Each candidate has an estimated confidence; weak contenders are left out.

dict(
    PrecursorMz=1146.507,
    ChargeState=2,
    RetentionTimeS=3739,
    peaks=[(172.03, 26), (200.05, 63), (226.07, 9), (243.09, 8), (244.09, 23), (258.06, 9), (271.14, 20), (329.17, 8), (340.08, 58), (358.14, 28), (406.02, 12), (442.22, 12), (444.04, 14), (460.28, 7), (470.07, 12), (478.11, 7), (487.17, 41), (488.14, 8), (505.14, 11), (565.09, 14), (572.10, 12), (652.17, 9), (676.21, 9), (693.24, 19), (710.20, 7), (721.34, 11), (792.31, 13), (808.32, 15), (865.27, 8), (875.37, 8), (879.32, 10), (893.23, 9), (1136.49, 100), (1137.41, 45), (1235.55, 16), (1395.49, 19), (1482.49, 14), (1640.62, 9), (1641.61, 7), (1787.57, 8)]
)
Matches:
1. (+57.02)-AAASFFSASC(+57.02)VPC(+57.02)ADQSSFPK	0.75
Measured neutral mass: 2290.999 Da
Annotated peaks:
y10+ 1136.49
b2+ 200.05
b4-H2O+ 340.08
b5-H2O+ 487.17
b4+ 358.14
a2+ 172.03
y2+ 244.09
b3+ 271.14
y6+ 693.24
y12+ 1395.49
y11+ 1235.55
y7+ 808.32
y13+ 1482.49
y5+ 565.09
b8-H2O+ 792.31
b5+ 505.14
b7-H2O+ 721.34
y8+ or b9-H2O+ 879.32
y15+ 1640.62
b6+ 652.17
y2-H2O+ 226.07
y6-NH3+ 676.21
a3+ 243.09
y16+ 1787.57
y15+ iso1 1641.61
y4-H2O+ 460.28
y4+ 478.11

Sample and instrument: The proteins had been digested by trypsin. Fragmentation = HCD. Expect fragment mass errors of up to 0.5 m/z.